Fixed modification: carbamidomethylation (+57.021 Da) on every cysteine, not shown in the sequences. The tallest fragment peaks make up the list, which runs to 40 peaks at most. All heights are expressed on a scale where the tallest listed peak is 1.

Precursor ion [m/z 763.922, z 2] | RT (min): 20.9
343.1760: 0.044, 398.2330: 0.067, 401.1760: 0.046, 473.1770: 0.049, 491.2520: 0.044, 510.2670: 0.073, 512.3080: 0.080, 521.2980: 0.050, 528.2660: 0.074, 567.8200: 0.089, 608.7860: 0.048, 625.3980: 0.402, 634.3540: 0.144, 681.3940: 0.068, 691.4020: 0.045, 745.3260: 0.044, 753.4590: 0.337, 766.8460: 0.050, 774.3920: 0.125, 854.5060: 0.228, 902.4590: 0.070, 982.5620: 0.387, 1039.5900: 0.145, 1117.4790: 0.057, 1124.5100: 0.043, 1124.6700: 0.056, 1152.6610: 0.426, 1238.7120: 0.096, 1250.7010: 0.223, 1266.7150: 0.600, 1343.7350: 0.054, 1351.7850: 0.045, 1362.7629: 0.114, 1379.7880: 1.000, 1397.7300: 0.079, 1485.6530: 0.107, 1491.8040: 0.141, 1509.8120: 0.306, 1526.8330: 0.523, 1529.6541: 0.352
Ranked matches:
* LREILQTQGLNIE - very high
PTMs: none | Elemental formula: C66H115N19O22 | Calculated monoisotopic mass: 1525.8464 Da | Explained intensity: 61% | Cleavages seen: 9 of 12 | Precursor neutral mass: 1525.829 Da
Fragment assignments:
343.1760: 0.044 "?", 398.2330: 0.067 "?", 401.1760: 0.046 "?", 473.1770: 0.049 "?", 491.2520: 0.044 "?", 510.2670: 0.073 "?", 512.3080: 0.080 "b(4)", 521.2980: 0.050 "?", 528.2660: 0.074 "y(5)-NH3", 567.8200: 0.089 "?", 608.7860: 0.048 "?", 625.3980: 0.402 "b(5)", 634.3540: 0.144 "?", 681.3940: 0.068 "b(12)-H2O++", 691.4020: 0.045 "?", 745.3260: 0.044 "?", 753.4590: 0.337 "b(6)", 766.8460: 0.050 "?", 774.3920: 0.125 "y(7)", 854.5060: 0.228 "b(7)", 902.4590: 0.070 "y(8)", 982.5620: 0.387 "b(8)", 1039.5900: 0.145 "b(9)", 1117.4790: 0.057 "?", 1124.5100: 0.043 "?", 1124.6700: 0.056 "a(10)", 1152.6610: 0.426 "b(10)", 1238.7120: 0.096 "a(11)", 1250.7010: 0.223 "?", 1266.7150: 0.600 "b(11)", 1343.7350: 0.054 "?", 1351.7850: 0.045 "?", 1362.7629: 0.114 "b(12)-NH3", 1379.7880: 1.000 "b(12)", 1397.7300: 0.079 "?", 1485.6530: 0.107 "?", 1491.8040: 0.141 "?", 1509.8120: 0.306 "?", 1526.8330: 0.523 "?", 1529.6541: 0.352 "?"

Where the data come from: The proteins underwent trypsin digestion. Data acquired on timsTOF Pro.